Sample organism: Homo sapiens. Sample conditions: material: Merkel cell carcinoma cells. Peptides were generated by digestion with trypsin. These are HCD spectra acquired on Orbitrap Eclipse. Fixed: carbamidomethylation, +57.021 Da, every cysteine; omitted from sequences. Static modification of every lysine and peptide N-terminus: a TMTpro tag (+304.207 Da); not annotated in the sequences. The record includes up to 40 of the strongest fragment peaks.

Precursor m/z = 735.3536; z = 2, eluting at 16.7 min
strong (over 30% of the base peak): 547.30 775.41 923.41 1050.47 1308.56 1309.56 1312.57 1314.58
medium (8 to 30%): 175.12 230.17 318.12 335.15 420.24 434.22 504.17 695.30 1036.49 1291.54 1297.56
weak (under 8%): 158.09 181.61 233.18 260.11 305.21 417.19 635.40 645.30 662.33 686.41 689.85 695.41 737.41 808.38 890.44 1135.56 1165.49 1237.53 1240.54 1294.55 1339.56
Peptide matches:
1. DCDLDIVCR	99%
Modifications: only the fixed ones
Share of listed intensity explained: 62%
From protein: Aldehyde dehydrogenase family 3 member A2 (ALDH3A2, P51648)
Protein positions: 219-227
Order taken from the database: none
Peak labels:
m/z 175.12: y1
m/z 335.15: y2
m/z 434.22: y3
m/z 547.30: y4
m/z 662.33: y5
m/z 775.41: y6
m/z 890.44: y7
m/z 1050.47: y8
m/z 420.24: b1
m/z 695.30: b3
m/z 808.38: b4
m/z 923.41: b5
m/z 1036.49: b6
m/z 1135.56: b7
m/z 158.09: y1-NH3
m/z 318.12: y2-NH3
m/z 417.19: y3-NH3
m/z 645.30: y5-NH3
m/z 260.11: VC internal
m/z 504.17: CDLD internal
m/z 305.21: tag ion